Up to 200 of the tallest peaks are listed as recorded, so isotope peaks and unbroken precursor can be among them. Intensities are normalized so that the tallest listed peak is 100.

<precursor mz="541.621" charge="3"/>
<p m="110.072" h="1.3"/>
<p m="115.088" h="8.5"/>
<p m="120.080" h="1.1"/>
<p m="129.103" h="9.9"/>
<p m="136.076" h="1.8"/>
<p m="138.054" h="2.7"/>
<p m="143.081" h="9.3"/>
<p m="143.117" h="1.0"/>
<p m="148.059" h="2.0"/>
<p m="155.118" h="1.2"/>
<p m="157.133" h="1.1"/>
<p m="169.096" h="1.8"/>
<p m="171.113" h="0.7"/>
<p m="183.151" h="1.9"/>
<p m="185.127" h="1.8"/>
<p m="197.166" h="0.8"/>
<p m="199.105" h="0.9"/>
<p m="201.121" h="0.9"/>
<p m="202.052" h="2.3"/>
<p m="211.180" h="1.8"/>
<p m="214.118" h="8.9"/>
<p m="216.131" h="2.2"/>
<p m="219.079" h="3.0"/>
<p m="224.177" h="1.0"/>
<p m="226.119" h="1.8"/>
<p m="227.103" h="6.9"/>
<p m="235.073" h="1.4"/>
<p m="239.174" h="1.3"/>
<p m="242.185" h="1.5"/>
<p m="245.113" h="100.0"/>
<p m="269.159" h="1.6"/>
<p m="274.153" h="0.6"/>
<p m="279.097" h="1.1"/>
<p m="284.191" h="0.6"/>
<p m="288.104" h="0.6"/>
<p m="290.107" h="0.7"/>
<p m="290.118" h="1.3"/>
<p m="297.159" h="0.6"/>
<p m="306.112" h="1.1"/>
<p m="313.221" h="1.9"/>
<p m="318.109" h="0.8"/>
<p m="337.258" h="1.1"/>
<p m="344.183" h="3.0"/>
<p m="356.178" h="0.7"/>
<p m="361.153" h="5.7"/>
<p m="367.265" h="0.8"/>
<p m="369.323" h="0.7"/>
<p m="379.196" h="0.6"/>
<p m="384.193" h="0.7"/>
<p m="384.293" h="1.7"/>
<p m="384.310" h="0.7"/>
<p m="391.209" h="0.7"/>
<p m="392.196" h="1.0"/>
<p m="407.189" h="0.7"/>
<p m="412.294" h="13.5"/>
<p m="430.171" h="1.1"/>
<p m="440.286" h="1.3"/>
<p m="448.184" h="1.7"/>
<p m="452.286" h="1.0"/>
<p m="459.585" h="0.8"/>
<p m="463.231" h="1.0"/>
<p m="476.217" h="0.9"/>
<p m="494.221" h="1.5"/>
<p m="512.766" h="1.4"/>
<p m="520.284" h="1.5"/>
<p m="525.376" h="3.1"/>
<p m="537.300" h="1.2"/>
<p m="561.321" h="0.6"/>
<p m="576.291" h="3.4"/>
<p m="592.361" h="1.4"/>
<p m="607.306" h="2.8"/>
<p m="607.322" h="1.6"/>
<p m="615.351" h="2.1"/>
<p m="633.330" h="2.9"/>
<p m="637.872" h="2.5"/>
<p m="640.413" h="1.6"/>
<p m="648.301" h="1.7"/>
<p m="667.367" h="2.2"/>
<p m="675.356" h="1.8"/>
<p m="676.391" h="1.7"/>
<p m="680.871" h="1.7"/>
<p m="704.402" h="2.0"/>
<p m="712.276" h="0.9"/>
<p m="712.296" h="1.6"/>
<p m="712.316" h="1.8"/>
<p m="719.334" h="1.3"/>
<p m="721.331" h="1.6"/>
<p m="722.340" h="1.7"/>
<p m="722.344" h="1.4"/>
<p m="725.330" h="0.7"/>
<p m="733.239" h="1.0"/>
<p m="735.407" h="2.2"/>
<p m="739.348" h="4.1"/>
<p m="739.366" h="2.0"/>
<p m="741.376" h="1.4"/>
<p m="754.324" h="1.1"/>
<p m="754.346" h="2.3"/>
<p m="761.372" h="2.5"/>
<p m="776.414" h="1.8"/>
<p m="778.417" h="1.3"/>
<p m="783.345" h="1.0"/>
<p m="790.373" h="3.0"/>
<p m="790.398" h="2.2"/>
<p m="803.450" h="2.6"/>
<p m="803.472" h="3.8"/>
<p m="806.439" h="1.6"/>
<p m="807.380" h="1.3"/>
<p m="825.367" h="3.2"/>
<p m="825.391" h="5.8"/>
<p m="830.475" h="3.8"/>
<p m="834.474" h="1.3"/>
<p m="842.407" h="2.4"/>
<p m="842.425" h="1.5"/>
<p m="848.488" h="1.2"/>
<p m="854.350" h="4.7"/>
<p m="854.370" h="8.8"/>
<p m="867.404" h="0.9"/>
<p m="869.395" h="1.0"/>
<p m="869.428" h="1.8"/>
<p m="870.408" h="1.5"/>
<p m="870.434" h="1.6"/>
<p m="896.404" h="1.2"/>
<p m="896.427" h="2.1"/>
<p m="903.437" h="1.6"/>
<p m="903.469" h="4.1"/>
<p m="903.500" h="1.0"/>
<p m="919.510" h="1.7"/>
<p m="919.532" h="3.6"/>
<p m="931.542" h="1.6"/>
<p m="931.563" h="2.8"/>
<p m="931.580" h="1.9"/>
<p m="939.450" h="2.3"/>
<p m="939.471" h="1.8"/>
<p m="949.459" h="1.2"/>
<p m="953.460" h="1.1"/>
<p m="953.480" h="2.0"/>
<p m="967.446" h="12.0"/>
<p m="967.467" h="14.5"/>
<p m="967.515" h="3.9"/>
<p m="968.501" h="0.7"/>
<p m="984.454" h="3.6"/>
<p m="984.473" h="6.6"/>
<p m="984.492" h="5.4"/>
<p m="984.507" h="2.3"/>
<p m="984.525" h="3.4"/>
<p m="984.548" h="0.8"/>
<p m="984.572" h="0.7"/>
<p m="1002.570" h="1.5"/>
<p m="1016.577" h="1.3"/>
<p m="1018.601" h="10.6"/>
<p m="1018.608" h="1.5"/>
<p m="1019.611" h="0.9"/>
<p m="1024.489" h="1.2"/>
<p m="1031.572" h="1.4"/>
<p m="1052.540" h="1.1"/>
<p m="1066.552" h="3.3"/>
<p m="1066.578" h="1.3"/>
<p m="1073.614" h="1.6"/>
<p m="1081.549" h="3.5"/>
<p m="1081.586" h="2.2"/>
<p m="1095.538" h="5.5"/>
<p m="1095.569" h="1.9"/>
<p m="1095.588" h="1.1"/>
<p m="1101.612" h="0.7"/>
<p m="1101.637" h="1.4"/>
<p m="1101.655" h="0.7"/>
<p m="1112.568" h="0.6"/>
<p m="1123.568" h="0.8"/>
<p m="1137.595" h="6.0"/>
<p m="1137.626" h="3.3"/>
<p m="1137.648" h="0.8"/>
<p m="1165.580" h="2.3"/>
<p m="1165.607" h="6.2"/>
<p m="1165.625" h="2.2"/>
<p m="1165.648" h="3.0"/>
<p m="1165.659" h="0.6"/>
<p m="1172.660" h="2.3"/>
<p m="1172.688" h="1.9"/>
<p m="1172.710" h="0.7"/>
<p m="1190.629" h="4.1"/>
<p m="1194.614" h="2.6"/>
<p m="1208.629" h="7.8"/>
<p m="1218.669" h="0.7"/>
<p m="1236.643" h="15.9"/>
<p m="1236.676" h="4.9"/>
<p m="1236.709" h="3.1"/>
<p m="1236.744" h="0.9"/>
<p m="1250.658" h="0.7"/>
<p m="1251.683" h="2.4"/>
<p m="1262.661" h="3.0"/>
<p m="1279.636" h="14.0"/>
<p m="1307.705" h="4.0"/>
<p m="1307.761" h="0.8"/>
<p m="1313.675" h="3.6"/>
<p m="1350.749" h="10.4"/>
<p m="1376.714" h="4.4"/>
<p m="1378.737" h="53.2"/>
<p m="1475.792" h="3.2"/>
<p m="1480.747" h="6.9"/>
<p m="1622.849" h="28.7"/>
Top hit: KKSSPFKDLM[Oxidation]TVPE
Estimated confidence: 99%
Bonds covered: 9 of 13; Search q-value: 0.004; Protein: Probable helicase senataxin (SETX, Q7Z333); Position in protein: 908-921; Species: Homo sapiens; Order not fixed by the main ion series: D8-L9, M10-T11
Fragment annotation: 148.06 -> y1; 245.11 -> y2; 344.18 -> y3; 1095.54 -> y9; 129.10 -> b2^2+; 216.13 -> b4^2+; 675.36 -> b6; 803.47 -> b7; 1031.57 -> b9; 1279.64 -> b11; 1378.74 -> b12; 1475.79 -> b13; 227.10 -> y2-H2O; 739.37 -> y13-NH3^2+; 1262.66 -> b11-NH3; 680.87 -> b12-H2O^2+; 1251.68 -> a11; 1350.75 -> a12; 520.28 -> parent-CH4SO^3+; 1622.85 -> parent; 120.08 -> F immonium

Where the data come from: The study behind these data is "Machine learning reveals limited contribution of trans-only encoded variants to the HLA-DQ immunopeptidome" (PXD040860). The sample was prepared from Homo sapiens. Sample conditions: run type: fraction series; strain: IHW09100; material: HLA-homozygous B lymphoblastoid cells; medium: RPMI with 15% fetal bovine serum and sodium pyruvate; extract: HLA-DQ-bound peptides (SPVL3 antibody affinity eluate); fraction: RP-HPLC fraction 21. No protease was added before measurement. Instrument of acquisition: TripleTOF 5600.